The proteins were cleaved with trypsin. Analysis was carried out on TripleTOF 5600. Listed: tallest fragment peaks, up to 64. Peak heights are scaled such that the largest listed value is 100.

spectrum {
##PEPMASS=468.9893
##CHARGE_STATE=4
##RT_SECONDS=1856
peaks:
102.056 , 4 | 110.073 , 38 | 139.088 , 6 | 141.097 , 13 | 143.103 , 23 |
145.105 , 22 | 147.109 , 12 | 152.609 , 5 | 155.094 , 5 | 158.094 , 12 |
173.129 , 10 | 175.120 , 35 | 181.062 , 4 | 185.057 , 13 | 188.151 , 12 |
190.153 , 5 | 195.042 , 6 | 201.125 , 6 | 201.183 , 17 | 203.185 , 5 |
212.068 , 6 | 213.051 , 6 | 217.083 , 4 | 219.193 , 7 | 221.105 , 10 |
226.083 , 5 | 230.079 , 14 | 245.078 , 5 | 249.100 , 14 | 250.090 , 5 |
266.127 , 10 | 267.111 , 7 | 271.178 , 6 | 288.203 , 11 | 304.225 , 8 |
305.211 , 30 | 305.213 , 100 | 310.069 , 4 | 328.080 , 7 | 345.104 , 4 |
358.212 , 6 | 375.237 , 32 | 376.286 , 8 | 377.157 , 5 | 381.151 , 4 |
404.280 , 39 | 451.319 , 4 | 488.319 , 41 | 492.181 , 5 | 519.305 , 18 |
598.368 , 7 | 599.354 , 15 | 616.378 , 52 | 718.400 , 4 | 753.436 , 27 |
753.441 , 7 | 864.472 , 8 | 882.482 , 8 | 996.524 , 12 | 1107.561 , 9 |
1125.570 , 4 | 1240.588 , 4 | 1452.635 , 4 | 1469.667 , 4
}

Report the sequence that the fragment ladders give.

With a charge of 4+, the precursor at m/z 468.9893 amounts to 1871.928 Da as a neutral molecule.

Reading from the C-terminal end, the y series starts at water plus a proton (19.018):
y1 175.120: +156.102 = R
y2 288.203: +113.083 = L/I
y3 375.237: +87.034 = S
y4 488.319: +113.082 = L/I
y5 616.378: +128.059 = Q
y6 753.436: +137.058 = H
y7 882.482: +129.046 = E
y8 996.524: +114.042 = N
y9 1125.570: +129.046 = E
y10 1240.588: +115.018 = D
y12 1469.667: +229.079 = a gap that may be D + N (this step gives no order)
The gap from the last y ion to the whole peptide (MH+) is 403.27, which corresponds to V with the terminal +304.21

b-ion series, N-terminus onward, starting at 1.007 (a proton):
b1 404.280: +403.273 = V with the terminal +304.21
b2 519.305: +115.025 = D

The complement of y 1240.588 lies 114.05 from b 519.305: N

Match: (+304.21)-VDNDENEHQLSLR, calculated mass 1871.928 Da. Telling L from I takes more than these masses.

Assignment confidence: very high
Peak assignments: immonium E 102.056; immonium H 110.073; y1-NH3 158.094; int(LS-CO) 173.129; y1 175.120; int(LS) 201.125; int(DE-CO) 217.083; int(DN) 230.079; int(DE) 245.078; int(EH-H2O) 249.100; int(HQ) 266.127; int(EH) 267.111; y2-NH3 271.178; y2 288.203; tag ion 305.213; int(DND) 345.104; y3-NH3 358.212; y3 375.237; a1 376.286; int(NEH) 381.151; b1 404.280; y4 488.319; b2 519.305; y5-H2O 598.368; y5-NH3 599.354; y5 616.378; y6 753.436; y7-H2O 864.472; y7 882.482; y8 996.524; y9-H2O 1107.561; y9 1125.570; y10 1240.588; y12-NH3 1452.635; y12 1469.667